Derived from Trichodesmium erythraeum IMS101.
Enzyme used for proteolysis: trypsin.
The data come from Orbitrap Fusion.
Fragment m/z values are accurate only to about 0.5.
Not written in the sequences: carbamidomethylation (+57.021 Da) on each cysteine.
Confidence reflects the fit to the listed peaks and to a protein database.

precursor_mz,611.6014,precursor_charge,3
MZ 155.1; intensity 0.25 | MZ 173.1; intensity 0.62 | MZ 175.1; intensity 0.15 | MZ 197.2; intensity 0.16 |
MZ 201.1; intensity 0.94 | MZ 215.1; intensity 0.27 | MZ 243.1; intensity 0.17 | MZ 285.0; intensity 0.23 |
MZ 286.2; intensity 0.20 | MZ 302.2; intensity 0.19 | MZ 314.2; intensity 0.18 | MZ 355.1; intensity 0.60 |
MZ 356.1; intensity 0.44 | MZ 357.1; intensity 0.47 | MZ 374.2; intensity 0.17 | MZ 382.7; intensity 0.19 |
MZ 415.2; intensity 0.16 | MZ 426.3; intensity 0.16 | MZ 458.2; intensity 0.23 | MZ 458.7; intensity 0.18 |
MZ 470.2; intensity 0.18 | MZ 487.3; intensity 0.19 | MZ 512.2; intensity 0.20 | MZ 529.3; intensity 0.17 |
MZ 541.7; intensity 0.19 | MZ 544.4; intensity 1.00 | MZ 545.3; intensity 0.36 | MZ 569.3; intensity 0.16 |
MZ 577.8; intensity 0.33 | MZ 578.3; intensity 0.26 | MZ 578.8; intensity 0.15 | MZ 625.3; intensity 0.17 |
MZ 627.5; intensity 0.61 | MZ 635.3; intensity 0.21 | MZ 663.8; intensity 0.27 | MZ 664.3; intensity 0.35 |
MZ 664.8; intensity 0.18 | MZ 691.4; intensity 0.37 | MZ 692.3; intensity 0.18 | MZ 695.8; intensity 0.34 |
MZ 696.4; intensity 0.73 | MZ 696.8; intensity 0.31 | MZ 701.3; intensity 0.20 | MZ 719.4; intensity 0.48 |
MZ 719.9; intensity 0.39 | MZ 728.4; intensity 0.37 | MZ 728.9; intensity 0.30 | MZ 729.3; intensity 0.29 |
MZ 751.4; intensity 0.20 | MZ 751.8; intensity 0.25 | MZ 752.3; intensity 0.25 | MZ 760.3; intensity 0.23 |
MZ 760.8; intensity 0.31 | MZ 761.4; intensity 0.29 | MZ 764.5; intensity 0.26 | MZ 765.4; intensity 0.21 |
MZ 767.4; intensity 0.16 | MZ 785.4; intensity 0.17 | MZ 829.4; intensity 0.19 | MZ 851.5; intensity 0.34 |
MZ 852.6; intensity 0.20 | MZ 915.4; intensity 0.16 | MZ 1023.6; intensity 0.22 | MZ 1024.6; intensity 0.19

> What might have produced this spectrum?
AEIEGDMGDSHM[Oxidation]GLQAR 0.99

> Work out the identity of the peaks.
173.1 a2
175.1 y1
201.1 b2
314.2 b3
374.2 y3
458.2 y8²⁺
470.2 y4-NH3
487.3 y4
544.4 y5
545.3 y5 isotope
691.4 y6
692.3 y6 isotope
695.8 y13²⁺
728.4 b7-H2O
760.8 y14²⁺
785.4 b15-H2O²⁺ or b8-H2O
915.4 y8

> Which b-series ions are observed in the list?
b2 and b3.

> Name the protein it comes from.
Protein RecA (recA, Q111E0), residues 156 to 172.

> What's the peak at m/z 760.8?
The identity of the m/z 760.8 peak is y14²⁺: the last 14 residues (EGDMGDSHMGLQAR), charge 2+.